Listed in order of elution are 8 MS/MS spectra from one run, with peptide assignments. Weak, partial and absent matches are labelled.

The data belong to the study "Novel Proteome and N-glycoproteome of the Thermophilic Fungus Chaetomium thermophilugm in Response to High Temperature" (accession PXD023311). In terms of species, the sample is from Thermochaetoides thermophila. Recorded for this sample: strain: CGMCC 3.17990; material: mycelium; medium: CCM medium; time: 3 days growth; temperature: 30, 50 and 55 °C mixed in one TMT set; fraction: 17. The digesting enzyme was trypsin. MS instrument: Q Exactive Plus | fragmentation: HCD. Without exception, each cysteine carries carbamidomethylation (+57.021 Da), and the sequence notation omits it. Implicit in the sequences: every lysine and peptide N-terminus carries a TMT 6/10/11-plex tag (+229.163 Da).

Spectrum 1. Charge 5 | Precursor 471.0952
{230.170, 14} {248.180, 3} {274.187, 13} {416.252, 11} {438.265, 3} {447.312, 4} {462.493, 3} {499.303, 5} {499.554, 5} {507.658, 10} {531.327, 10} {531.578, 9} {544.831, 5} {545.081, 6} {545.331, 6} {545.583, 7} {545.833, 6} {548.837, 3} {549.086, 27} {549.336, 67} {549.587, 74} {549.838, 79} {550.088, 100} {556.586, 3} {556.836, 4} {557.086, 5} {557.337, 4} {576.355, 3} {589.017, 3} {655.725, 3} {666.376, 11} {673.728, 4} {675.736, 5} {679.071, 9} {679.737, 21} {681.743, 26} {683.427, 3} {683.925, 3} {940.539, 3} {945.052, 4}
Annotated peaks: -
Candidate sequences: unidentified

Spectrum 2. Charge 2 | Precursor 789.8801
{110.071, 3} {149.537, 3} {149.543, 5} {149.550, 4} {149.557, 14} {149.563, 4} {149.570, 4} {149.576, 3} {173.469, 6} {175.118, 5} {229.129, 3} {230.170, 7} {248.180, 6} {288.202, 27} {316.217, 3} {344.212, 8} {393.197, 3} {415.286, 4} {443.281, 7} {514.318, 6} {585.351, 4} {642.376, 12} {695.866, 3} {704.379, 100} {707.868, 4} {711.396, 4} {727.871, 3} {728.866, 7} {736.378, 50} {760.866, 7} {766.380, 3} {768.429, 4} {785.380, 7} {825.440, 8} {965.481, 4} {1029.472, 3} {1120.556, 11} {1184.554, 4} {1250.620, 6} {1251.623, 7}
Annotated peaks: -
Candidate sequences: no confident match

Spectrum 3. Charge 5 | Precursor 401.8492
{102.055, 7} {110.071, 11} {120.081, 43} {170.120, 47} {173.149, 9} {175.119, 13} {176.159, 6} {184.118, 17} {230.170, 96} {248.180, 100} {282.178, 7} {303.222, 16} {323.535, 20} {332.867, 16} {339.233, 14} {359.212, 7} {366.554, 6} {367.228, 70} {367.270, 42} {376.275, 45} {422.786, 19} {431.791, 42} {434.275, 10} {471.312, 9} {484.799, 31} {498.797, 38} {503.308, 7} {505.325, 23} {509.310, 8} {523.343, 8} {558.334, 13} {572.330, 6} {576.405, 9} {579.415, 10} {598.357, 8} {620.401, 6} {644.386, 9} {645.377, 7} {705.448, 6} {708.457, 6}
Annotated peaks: -
Candidate sequences: not identified

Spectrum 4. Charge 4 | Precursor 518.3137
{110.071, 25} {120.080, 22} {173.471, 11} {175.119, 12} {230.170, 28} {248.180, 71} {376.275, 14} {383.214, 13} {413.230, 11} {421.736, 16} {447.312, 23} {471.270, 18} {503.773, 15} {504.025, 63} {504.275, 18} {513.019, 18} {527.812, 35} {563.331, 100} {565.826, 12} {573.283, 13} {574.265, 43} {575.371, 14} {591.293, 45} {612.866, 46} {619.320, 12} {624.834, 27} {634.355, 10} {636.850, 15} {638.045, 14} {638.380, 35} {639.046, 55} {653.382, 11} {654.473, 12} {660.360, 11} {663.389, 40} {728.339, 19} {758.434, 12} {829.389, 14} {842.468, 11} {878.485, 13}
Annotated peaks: -
Candidate sequences: not identified

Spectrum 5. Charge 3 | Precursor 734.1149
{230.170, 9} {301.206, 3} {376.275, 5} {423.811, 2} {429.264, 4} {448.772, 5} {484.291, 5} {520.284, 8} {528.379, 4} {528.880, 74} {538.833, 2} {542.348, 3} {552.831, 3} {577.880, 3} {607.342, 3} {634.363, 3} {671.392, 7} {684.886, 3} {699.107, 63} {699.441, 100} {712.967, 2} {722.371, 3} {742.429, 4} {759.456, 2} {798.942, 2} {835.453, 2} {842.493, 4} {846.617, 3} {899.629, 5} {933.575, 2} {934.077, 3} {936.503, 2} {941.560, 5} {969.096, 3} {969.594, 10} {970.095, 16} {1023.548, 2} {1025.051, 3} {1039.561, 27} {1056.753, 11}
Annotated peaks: -
Candidate sequences: not identified

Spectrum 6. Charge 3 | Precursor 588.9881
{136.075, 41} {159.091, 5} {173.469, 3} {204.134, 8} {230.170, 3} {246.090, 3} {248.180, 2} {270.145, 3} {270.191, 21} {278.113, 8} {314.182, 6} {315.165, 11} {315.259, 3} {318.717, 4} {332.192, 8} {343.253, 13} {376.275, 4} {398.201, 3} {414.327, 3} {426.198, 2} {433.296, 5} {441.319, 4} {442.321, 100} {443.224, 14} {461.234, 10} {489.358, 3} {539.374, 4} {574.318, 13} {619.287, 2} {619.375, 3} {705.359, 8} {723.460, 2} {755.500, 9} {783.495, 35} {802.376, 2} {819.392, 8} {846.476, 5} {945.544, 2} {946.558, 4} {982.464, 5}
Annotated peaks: -
Candidate sequences: none found

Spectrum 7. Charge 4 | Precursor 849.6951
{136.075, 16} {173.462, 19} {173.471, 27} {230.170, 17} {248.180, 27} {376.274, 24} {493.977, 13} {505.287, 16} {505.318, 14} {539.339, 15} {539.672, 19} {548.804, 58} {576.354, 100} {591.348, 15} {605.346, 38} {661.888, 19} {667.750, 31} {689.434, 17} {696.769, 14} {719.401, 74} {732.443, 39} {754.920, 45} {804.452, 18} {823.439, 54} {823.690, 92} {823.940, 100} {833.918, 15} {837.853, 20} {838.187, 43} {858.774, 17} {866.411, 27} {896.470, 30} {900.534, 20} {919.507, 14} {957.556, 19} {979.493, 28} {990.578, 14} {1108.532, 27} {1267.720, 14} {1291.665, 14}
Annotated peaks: -
Candidate sequences: unidentified

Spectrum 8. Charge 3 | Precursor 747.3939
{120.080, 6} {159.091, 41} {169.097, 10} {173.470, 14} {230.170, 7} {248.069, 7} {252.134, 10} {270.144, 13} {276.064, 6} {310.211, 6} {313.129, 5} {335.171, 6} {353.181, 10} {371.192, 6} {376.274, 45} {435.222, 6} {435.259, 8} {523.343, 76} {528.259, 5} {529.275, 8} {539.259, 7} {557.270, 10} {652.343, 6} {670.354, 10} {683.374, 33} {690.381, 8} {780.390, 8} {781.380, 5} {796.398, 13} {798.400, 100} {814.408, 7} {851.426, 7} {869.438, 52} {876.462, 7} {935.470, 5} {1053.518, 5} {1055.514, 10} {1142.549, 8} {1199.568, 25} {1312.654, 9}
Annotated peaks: -
Candidate sequences: not identified